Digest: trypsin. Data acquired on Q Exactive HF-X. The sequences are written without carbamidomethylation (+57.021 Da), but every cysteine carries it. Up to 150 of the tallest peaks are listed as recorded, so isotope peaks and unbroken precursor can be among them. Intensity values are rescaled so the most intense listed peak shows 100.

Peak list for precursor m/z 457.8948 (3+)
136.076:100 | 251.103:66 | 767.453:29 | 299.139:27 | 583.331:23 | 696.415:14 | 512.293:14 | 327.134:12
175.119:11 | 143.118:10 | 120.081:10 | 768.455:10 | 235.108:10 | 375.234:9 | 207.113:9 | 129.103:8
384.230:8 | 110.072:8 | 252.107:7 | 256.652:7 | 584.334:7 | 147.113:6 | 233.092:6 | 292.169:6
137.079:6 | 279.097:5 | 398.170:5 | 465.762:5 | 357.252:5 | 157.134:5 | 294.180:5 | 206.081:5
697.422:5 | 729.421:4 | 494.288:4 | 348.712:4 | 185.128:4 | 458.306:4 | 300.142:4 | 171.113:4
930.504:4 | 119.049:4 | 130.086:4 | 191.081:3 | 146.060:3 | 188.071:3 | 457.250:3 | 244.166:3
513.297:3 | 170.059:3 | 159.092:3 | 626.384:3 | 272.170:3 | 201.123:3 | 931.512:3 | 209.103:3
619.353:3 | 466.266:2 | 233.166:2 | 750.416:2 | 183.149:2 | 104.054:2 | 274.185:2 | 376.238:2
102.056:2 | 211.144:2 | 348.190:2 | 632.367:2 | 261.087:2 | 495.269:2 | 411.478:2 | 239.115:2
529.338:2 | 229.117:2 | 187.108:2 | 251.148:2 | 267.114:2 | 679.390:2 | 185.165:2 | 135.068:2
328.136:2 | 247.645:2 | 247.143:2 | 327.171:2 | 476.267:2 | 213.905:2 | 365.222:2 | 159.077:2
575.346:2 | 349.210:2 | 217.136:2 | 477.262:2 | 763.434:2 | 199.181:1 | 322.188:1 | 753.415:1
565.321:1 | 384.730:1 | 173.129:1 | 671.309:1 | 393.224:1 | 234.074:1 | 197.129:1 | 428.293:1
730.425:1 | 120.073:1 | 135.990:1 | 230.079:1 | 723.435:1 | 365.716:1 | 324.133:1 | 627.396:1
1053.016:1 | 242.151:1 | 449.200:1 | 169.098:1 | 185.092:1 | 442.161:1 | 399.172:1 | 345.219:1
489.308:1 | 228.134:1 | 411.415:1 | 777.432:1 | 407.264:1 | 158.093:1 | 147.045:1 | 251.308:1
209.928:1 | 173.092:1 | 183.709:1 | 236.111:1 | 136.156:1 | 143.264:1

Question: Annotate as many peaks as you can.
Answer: 175.119 (y1 +R), 274.185 (y2 +V), 375.234 (y3 +T), 512.293 (y4 +H), 256.652 (y4++), 583.331 (y5 +A), 292.169 (y5++), 696.415 (y6 +L), 348.712 (y6++), 767.453 (y7 +A), 384.230 (y7++), 465.762 (y8++ +Y), 279.097 (b2 +DY), 442.161 (b3 +Y), 158.093 (y1-NH3), 494.288 (y4-H2O), 495.269 (y4-NH3), 247.645 (y4-H2O++), 565.321 (y5-H2O), 679.390 (y6-NH3), 261.087 (b2-H2O), 251.103 (a2), 157.134 (int AL-CO), 173.129 (int TV-CO), 185.128 (int AL), 201.123 (int TV), 207.113 (int YA-CO), 209.103 (int AH), 235.108 (int YA), 239.115 (int HT), 299.139 (int YY-CO), 322.188 (int LAH), 327.134 (int YY), 348.190 (int YAL), 393.224 (int ALAH), 398.170 (int YYA), 110.072 (imm(H)), 136.076 (imm(Y)), 137.079 (imm(Y) isotope), 236.111 (int YA isotope), 252.107 (a2 isotope), 300.142 (int YY-CO isotope), 328.136 (int YY isotope), 349.210 (y6++ isotope), 376.238 (y3 isotope), 384.730 (y7++ isotope), 399.172 (int YYA isotope), 466.266 (y8++ isotope), 513.297 (y4 isotope), 584.334 (y5 isotope), 697.422 (y6 isotope), 768.455 (y7 isotope)

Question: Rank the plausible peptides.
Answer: DYYYALAHTVR
Est. probability: 0.99
Runners-up: none in contention

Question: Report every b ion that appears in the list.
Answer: b2 and b3.

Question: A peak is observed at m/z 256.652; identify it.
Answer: The peak at m/z 256.652 is assigned to y4++, which represents the last 4 residues (HTVR), charge 2+.

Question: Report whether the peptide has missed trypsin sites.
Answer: No site was missed.

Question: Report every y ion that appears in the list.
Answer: y1, y2, y3, y4, y5, y6, y7 and y8.